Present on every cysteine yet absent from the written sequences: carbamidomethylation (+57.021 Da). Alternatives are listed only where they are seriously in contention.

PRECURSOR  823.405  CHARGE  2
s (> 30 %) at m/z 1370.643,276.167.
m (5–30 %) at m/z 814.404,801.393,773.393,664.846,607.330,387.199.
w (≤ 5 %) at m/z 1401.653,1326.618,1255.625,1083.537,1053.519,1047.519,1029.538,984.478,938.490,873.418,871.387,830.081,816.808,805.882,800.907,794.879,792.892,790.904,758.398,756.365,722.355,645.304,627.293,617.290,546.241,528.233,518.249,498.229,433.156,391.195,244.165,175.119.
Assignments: 175.12 -> y1 +R; 276.17 -> y2 +T; 391.20 -> y3 +D; 617.29 -> y5 +PE; 773.39 -> y6 +R; 607.33 -> y10(2+); 664.85 -> y11(2+) +D; 722.36 -> y12(2+) +D; 433.16 -> b4; 546.24 -> b5 +I; 645.30 -> b6 +V; 758.40 -> b7 +L; 873.42 -> b8 +D; 1029.54 -> b9 +R; 1255.63 -> b11 +PE; 1370.64 -> b12 +D; 756.37 -> y6-NH3; 871.39 -> y7-NH3; 984.48 -> y8-NH3; 1083.54 -> y9-NH3; 528.23 -> b5-H2O; 627.29 -> b6-H2O; 518.25 -> a5; 814.40 -> prec-H2O(2+); 498.23 -> int DRPE
Suggested sequence: TTDDIVLDRPEDTR
Certainty: very strong
Mods: none; Explained intensity: 87%; Neutral mass: 1644.795 Da; Stretches of unproven order: P10-E11

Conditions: The spectra were recorded with HCD fragmentation. Material: synthetic peptides.